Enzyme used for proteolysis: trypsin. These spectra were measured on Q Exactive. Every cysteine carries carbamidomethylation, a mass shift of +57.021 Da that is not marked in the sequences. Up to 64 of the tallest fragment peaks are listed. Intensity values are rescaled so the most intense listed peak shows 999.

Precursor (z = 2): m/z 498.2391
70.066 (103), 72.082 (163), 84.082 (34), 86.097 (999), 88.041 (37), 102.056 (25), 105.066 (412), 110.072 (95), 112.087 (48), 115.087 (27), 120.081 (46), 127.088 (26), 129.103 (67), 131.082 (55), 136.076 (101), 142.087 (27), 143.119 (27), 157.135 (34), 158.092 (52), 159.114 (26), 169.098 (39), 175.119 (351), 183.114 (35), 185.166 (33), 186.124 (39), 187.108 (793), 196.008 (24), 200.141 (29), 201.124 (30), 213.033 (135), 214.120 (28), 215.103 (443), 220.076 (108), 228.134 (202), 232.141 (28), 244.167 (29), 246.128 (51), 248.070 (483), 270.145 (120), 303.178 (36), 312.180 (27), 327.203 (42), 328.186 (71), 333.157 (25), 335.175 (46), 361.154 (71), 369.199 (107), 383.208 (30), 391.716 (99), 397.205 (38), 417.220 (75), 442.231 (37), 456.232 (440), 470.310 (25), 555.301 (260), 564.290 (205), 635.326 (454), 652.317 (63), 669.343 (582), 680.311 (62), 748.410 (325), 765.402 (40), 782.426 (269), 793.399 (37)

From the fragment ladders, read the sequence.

From precursor m/z 498.2391 and charge 2+, the neutral mass comes to 994.464 Da.

y ions: C-terminus first, starting mass water plus a proton (19.018):
y1 175.119: +156.101 = R
y2 232.141: +57.022 = G
y3 303.178: +71.037 = A
y4 417.220: +114.042 = N
y5 564.290: +147.070 = F
y6 635.326: +71.036 = A
y7 748.410: +113.084 = L/I
The whole peptide (MH+) lies 247.06 above the last y ion, matching maybe C(+57.02) + S; order not shown

b series, N-terminal residue first, counted from a proton (1.007):
b2 248.070: +247.063 = maybe C(+57.02) + S; order not shown
b3 361.154: +113.084 = L/I

Combined: [247.063 Da]LAFNAGR. These steps give only the mass of each gap. L stands for leucine or isoleucine, which have the same mass.

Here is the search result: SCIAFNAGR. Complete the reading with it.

The gap of 247.063 is SC[+57.0215], calculated 247.063.
The whole peptide comes to 994.465 Da, against 994.464 measured.

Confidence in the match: 99%
Annotated peaks:
immonium L/I: 86.10
immonium R-NH3: 112.09
immonium F: 120.08
y1-NH3: 158.09
y1: 175.12
a2: 220.08
y2: 232.14
b2: 248.07
y3: 303.18
a3: 333.16
b3: 361.15
y4: 417.22
y5: 564.29
y6: 635.33
y7: 748.41